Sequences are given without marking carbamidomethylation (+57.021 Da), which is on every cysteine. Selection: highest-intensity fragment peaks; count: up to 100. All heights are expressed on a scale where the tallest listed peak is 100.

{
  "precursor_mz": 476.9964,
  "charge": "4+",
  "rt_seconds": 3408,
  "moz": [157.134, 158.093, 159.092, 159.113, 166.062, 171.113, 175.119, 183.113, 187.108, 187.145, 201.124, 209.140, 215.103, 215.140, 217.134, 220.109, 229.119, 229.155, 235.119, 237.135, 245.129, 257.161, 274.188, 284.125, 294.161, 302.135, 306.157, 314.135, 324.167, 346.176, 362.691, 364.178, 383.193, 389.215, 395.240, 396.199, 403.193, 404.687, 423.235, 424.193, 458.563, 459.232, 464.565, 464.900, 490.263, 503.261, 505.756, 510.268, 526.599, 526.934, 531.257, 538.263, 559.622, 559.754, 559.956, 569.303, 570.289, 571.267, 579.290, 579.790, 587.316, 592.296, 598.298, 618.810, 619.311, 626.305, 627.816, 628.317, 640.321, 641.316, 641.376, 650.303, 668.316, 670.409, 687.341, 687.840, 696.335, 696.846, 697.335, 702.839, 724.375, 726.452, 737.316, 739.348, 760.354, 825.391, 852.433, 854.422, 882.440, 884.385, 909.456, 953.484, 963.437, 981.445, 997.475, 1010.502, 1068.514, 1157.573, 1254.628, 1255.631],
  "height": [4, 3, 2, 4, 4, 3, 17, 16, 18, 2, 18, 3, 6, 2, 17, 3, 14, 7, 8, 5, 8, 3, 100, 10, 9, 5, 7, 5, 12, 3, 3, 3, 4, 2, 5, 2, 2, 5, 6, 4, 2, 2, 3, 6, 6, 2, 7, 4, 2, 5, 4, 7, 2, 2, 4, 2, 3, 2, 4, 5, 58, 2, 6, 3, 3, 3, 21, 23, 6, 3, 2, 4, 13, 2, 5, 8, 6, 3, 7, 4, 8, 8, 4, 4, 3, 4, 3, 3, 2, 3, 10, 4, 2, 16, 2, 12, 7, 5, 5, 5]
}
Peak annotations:
175.119,y1 +R
274.188,y2 +V
389.215,y3 +D
490.263,y4 +T
587.316,y5 +P
294.161,y5 2+
724.375,y6 +H
362.691,y6 2+
852.433,y8 +GA
909.456,y9 +G
1010.502,y10 +T
505.756,y10 2+
1157.573,y11 +F
579.290,y11 2+
1254.628,y12 +P
627.816,y12 2+
464.565,y13 3+ +H
526.599,y15 3+ +SV
559.622,y16 3+ +V
229.119,b2 +LD
158.093,y1-NH3
257.161,y2-NH3
569.303,y5-H2O
570.289,y5-NH3
618.810,y12-H2O 2+
687.341,y13-H2O 2+
201.124,a2
159.113,internal VS-CO
187.108,internal VS
209.140,internal VH-CO
215.103,internal DV
217.134,internal PF-CO
235.119,internal HP
237.135,internal VH
245.129,internal PF
284.125,internal DVS-H2O
302.135,internal DVS
306.157,internal AHP
314.135,internal PTD
324.167,internal SVH
346.176,internal PFT
423.235,internal VSVH
531.257,internal PFTGGA
559.956,y16 3+ isotope
579.790,y11 2+ isotope
619.311,y12-H2O 2+ isotope
628.317,y12 2+ isotope
1255.631,y12 isotope
Interpretation: LDVSVHPFTGGAHPTDVR (prob. 99%)
Modifications: none
Chemical formula: C84H129N25O26
Calculated monoisotopic mass: 1903.9541 Da
Precursor mass error: +1.3 ppm
Matched intensity: 68%
Bonds covered: 14 of 17
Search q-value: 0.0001
Precursor neutral mass: 1903.956 Da

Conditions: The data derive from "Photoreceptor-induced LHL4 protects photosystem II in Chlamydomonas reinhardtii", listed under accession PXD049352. Biological source: Chlamydomonas reinhardtii. Protease used: trypsin. MS/MS acquired on Orbitrap Exploris 480.